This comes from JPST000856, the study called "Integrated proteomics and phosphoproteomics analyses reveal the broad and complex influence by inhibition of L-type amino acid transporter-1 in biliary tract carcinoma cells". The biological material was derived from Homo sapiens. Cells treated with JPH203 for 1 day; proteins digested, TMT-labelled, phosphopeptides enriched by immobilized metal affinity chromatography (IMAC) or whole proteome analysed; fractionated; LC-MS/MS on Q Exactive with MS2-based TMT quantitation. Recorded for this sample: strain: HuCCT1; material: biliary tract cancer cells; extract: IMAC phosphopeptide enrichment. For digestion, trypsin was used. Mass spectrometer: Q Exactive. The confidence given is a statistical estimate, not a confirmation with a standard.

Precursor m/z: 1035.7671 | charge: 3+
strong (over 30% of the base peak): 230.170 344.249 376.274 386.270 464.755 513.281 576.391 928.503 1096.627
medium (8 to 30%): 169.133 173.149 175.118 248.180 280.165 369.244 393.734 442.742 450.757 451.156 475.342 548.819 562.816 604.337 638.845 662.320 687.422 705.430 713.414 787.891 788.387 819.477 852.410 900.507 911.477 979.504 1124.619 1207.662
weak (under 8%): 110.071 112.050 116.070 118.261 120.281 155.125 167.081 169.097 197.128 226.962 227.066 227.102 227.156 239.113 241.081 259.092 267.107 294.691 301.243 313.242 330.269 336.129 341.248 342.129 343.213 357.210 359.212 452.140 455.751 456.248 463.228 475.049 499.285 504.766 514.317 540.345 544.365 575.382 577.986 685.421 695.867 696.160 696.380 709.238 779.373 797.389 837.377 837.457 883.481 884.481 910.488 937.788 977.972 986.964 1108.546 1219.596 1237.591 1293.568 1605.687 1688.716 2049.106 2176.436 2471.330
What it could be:
- (tmt)-RPTETNPVT(ph)S(ph)NS(ph)DEEC(cam)NETVK(tmt), 0.99
Modifications: a TMT 6/10/11-plex tag on the N-terminus, phosphorylation on T9, phosphorylation on S10, phosphorylation on S12, carbamidomethylation on C16 and a TMT 6/10/11-plex tag on K21
Monoisotopic mass: 3104.2854 Da
Mass error: -1.9 ppm
Intensity explained: 62%
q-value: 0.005
Protein match: Transcriptional regulator ATRX (ATRX, P46100)
Residues the ladder does not order: P2-E4, T5-N6, T9-D13
Annotated peaks:
376.27	y1
475.34	y2
576.39	y3
705.43	y4
819.48	y5
979.50	y6
1108.55	y7
1237.59	y8
386.27	b1
713.41	b4
357.21	b4^2+
928.50	b6
464.76	b6^2+
513.28	b7^2+
1124.62	b8
562.82	b8^2+
687.42	y4-H2O
696.38	b4-NH3
910.49	b6-H2O
911.48	b6-NH3
455.75	b6-H2O^2+
504.77	b7-NH3^2+
1207.66	b9-H3PO4
604.34	b9-H3PO4^2+
685.42	a4
900.51	a6
1096.63	a8
169.13	int. PV-CO
197.13	int. PV
241.08	int. EE-H2O
259.09	int. EE
230.17	cleaved tag